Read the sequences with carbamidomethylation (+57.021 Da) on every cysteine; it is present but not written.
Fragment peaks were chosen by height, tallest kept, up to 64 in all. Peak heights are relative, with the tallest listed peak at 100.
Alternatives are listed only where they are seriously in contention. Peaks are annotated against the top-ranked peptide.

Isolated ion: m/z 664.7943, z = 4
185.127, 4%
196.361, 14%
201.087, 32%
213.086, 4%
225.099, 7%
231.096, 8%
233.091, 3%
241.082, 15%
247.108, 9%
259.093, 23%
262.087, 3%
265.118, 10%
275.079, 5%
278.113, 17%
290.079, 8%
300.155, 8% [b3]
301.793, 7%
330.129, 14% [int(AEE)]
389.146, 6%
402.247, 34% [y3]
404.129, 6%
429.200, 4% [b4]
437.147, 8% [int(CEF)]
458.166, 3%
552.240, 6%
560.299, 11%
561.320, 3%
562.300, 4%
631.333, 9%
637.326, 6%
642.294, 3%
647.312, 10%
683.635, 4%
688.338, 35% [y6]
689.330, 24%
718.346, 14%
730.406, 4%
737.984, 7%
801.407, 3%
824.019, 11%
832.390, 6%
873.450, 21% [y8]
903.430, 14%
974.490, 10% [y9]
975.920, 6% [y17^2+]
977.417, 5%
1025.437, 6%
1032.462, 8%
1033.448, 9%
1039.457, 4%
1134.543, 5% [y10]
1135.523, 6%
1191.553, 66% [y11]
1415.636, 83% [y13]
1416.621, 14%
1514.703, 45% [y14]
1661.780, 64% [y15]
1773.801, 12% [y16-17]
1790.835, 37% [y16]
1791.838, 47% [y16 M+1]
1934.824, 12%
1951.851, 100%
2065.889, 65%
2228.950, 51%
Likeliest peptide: VAEEYNCEFVSHGCTGKGNDQVR - 0.99
Modified residues: only the fixed ones; Molecular formula: C109H166N34O40S2; Calculated monoisotopic mass: 2655.1442 Da; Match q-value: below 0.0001; From protein: Argininosuccinate synthase (SMACR_05724, A0A8S9A3T6); Position in protein: 110-132; Taxon: Sordaria macrospora

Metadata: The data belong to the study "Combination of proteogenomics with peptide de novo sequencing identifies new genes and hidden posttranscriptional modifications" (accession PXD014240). Sample: Sordaria macrospora. Digestion was done with trypsin.